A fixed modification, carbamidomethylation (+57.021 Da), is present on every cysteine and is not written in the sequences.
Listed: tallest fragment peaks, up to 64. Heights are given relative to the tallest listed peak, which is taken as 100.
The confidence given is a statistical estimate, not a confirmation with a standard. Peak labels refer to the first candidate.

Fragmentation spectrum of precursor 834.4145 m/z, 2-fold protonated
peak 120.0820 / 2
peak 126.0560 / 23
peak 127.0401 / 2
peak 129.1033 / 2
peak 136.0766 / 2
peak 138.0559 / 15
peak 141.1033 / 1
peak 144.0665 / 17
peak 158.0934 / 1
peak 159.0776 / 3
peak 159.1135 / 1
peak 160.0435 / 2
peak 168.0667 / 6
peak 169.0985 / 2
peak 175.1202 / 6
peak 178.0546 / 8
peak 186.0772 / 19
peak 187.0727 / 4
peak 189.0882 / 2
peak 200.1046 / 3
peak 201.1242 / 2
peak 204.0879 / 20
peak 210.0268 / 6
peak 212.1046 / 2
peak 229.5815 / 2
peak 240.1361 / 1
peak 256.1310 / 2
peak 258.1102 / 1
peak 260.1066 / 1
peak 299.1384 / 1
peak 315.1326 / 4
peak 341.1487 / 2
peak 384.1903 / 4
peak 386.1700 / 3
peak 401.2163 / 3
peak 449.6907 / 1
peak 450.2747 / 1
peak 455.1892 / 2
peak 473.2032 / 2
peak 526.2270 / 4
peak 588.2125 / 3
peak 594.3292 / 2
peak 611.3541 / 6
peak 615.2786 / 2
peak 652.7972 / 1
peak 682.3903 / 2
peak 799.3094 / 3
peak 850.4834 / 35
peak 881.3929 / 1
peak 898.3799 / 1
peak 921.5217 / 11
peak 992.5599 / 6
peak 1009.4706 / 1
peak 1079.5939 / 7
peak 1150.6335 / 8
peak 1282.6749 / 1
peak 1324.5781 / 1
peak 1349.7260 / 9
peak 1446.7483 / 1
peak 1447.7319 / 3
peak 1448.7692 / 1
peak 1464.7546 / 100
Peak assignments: 175.12 y1 +R | 401.22 y3 +PE | 611.35 y5 +PL | 682.39 y6 +A | 850.48 y8 +PA | 921.52 y9 +A | 992.56 y10 +A | 1079.59 y11 +S | 1150.63 y12 +A | 1349.73 y14 +AQ | 187.07 b2 +DA | 315.13 b3 +Q | 386.17 b4 +A | 473.20 b5 +S | 615.28 b7 +AA | 158.09 y1-NH3 | 384.19 y3-NH3 | 594.33 y5-NH3 | 455.19 b5-H2O | 526.23 b6-H2O | 159.08 a2 | 138.06 HexNAc fragment oxonium | 144.07 HexNAc fragment oxonium | 168.07 HexNAc-2H2O oxonium | 186.08 HexNAc-H2O oxonium | 204.09 HexNAc oxonium | 1464.75 Y0 | 141.10 internal-AP-CO | 169.10 internal-AP | 200.10 internal-AQ | 240.14 internal-AAP | 450.27 internal-PAAPL
Rank 1: DAQAS[Glycan:O-HexNAc1]AAPAAPLPER 90%
PTMs: O-linked sugar of composition HexNAc1 on S5
Molecular formula: C70H114N20O27
Precursor error: -1.1 ppm
Cleavages seen: 11 of 14
Protein: Equilibrative nucleoside transporter 1 (SLC29A1, Q99808)
Position in protein: 59-73
Order not shown by the fragments: P8-A9, P11-L12, P13-E14

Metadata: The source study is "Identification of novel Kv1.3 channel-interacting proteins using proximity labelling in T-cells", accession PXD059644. Taxon: Homo sapiens. Conditions of this sample: strain: Jurkat clone E6-1; material: cells; medium: RPMI-1640 with 10% FBS. The peptides result from digestion with trypsin. Instrument: Q Exactive. The peak lists were processed by MaxQuant, which moves fragments of known charge to their 1+ m/z.